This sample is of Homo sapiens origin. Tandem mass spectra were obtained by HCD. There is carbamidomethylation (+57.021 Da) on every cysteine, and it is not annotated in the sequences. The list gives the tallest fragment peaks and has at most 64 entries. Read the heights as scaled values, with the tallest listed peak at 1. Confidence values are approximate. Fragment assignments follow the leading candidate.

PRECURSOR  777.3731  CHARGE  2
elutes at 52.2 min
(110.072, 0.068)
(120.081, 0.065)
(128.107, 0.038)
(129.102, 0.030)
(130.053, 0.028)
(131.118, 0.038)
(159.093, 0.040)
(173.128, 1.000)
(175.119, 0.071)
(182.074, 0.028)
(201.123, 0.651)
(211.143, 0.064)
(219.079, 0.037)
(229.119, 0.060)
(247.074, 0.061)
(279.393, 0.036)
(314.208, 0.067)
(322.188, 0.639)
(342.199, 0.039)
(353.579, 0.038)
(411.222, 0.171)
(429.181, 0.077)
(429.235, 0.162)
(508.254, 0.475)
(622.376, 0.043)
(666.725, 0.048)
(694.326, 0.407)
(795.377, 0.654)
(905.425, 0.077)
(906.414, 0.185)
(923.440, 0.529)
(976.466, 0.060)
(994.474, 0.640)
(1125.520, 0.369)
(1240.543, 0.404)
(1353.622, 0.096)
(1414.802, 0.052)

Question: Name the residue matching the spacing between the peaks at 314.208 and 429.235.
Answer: For a gap of 115.027, the match is aspartate (D), with residue mass 115.027.

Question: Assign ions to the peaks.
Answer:
a2+: 173.128
y6+: 795.377
b2+: 201.123
y8+: 994.474
y2+: 322.188
y7+: 923.440
y4+: 508.254
y5+: 694.326
y10+: 1240.543
y9+: 1125.520
y7-NH3+: 906.414
b4-H2O+: 411.222
b4+: 429.235
y11+: 1353.622
y7-H2O+: 905.425
y1+: 175.119
b3+: 314.208
immonium F: 120.081
int(DM): 247.074
int(LD): 229.119
y8-H2O+: 976.466
immonium W: 159.093
int(DM-CO): 219.079

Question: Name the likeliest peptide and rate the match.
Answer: SLLDMAQTWGEFR
Estimated confidence: 99%

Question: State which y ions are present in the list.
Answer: y1, y2, y4, y5, y6, y7, y8, y9, y10 and y11.

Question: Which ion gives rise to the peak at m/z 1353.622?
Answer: m/z 1353.622 is identified as y11+, representing the last 11 residues (LDMAQTWGEFR), charge 1+.

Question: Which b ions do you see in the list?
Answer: b2, b3 and b4.